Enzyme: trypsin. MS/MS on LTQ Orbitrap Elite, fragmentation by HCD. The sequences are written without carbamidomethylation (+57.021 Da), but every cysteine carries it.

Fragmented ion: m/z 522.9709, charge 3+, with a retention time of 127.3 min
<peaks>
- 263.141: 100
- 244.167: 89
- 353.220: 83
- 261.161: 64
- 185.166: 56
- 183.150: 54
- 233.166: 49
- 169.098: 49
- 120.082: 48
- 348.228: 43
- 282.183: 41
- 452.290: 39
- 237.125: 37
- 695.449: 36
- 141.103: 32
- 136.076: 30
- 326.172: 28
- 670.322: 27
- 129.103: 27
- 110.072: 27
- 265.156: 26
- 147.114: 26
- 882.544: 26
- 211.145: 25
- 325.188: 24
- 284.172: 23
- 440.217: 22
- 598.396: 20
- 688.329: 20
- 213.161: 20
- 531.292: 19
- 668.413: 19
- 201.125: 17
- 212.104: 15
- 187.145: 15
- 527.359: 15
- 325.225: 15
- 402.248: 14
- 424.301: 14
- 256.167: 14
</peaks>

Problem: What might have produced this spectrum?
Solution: NPIDFTIAPALAVPK [99%]

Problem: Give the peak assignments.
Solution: 244.167 (y2) | 353.220 (int IAPA) | 120.082 (immonium F) | 348.228 (y7^2+) | 282.183 (int IAP) | 452.290 (int PALAV) | 695.449 (y7) | 326.172 (int PID) | 670.322 (b6-18) | 129.103 (y1-18) | 147.114 (y1) | 325.188 (b3) | 440.217 (b4) | 598.396 (y6) | 688.329 (b6) | 212.104 (b2) | 527.359 (y5) | 325.225 (y3-18) | 256.167 (int ALA)

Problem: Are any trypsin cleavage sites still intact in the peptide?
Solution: Count: 0.

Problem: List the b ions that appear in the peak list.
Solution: b2, b3, b4 and b6.

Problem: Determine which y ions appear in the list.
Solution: y1, y2, y5, y6 and y7.

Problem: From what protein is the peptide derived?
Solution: Acetyl-CoA acetyltransferase (ERG10, A0A1D8PH52), residues 288 to 302.